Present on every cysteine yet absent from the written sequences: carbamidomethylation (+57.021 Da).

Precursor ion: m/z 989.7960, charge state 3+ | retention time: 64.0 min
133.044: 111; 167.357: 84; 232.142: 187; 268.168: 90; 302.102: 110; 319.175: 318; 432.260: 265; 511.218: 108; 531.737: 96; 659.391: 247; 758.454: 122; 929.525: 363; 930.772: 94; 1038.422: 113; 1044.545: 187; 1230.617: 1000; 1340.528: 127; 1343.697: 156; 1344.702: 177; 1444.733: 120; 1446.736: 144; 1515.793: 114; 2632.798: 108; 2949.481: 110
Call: CSCTSLDTLEGDIATIGEDGNVNILSGR (0.90)
PTMs: only the fixed ones
Chemical formula: C119H199N35O49S2
Calculated monoisotopic mass: 2966.3597 Da
Precursor error: +2.2 ppm
Share of listed intensity explained: 79%
Cleavages seen: 12 of 27
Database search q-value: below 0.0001
Protein: Nucleoporin Nup43 (LOC113496447, A0A7E5VT44)
Protein positions: 122-149
Species: Trichoplusia ni
Observed mass: 2966.366 Da
Explained peaks:
133.044  a1
232.142  y2
302.102  int. EGD
319.175  y3
432.260  y4
659.391  y6
758.454  y7
929.525  y9
1038.422  b9
1044.545  y10
1230.617  y12
1343.697  y13
1344.702  y13 13C
1444.733  y14
1515.793  y15

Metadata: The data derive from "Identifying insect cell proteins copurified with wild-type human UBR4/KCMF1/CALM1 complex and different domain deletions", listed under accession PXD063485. Sample organism: Trichoplusia ni. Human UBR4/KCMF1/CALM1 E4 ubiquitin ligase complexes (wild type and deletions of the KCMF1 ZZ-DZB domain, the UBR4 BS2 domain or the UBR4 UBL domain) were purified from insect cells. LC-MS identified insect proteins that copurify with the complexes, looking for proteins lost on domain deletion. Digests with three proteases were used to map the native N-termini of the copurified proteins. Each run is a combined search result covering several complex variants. Sample details: strain: High Five cells; material: purified recombinant human UBR4/KCMF1/CALM1 complex with copurified insect proteins; extract: HisTrap affinity and size-exclusion purification. Digestion: trypsin. Fragmentation: HCD; instrument: Orbitrap Exploris 480.